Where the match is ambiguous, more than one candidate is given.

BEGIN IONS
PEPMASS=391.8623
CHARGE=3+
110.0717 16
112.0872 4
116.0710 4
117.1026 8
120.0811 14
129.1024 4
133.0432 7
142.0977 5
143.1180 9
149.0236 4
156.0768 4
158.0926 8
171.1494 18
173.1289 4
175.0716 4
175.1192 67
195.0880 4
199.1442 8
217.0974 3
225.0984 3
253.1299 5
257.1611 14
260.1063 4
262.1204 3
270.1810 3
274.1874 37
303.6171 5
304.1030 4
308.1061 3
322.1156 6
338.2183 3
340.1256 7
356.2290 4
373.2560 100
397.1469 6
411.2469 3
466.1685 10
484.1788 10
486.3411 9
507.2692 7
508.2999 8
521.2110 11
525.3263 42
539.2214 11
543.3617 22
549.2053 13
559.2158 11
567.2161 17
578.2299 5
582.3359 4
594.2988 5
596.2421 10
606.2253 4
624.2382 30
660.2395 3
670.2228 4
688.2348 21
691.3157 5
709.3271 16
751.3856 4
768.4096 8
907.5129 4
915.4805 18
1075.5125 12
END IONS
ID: DSHGSM[Oxidation]GLVVR
Match confidence: 0.99
Modified residues: oxidation on M6 | Molecular formula: C47H80N16O17S | Monoisotopic mass: 1172.5608 Da | Bonds covered: 8 of 10 | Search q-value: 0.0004 | Observed mass: 1172.565 Da
Marked peaks: imm(H) = 110.0717, imm(R-NH3) = 112.0872, y1-NH3 = 158.0926, VV-CO internal = 171.1494, a2 = 175.0716, y1 = 175.1192, HG internal = 195.0880, VV internal = 199.1442, SH internal = 225.0984, y2-NH3 = 257.1611, GLV internal = 270.1810, y2 = 274.1874, b3-H2O = 322.1156, b3 = 340.1256, y3-NH3 = 356.2290, y3 = 373.2560, b4 = 397.1469, b5-H2O = 466.1685, b5 = 484.1788, y4 = 486.3411, y5 = 543.3617, b6-CH4SO = 567.2161, b7-CH4SO = 624.2382, a7 = 660.2395, b7-H2O = 670.2228, b7 = 688.2348, y9-CH4SO = 907.5129

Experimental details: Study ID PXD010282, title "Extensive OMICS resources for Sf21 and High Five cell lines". The study covers Spodoptera frugiperda and Trichoplusia ni. Sample details: strain: Sf21; material: cells; extract: tryptic peptides, high pH reversed-phase prefractionated; method: MaxQuant Andromeda peak list, HCD FTMS. Digestion enzyme: trypsin. Charge deconvolution was applied to those fragments whose charge was readable.